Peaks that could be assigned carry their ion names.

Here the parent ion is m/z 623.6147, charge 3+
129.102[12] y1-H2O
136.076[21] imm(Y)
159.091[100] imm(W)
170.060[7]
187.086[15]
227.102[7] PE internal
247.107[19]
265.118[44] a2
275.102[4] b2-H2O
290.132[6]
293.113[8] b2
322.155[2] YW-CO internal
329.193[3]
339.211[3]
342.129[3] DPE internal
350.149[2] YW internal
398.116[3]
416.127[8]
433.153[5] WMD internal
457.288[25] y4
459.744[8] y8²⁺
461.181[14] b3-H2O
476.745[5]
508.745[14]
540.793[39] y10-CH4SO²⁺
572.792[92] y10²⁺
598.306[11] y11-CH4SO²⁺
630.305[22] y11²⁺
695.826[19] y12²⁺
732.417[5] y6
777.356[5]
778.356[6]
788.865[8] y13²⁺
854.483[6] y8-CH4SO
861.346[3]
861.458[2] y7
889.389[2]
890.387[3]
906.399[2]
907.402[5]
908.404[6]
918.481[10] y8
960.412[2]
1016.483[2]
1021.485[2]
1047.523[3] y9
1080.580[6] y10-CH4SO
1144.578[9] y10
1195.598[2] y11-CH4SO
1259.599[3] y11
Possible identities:
  EYWMDPEGEM[Oxidation]KPGRK [0.99]
Modified residues: oxidation on M10
Chemical formula: C81H121N21O26S2
Calculated mass: 1867.8233 Da
Matched intensity: 80%
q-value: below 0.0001
From protein: Activated RNA polymerase II transcriptional coactivator p15 (SUB1, P53999)
Protein positions: 87-101
Protein's organism: Homo sapiens
Neutral mass: 1867.822 Da
Stretches of unproven order: E1-Y2, M10-K11, P12-K15

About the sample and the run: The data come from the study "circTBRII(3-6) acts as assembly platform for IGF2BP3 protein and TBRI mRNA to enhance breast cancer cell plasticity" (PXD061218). Sample from Homo sapiens. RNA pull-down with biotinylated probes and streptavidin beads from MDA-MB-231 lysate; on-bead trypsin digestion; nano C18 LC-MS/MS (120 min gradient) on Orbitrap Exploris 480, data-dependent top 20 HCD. Sample conditions: strain: MDA-MB-231; material: cell lysate; extract: RNA pull-down with biotinylated antisense probe, on-bead tryptic digest. Protease for the digest: trypsin. Data were collected with HCD fragmentation on Orbitrap Exploris 480.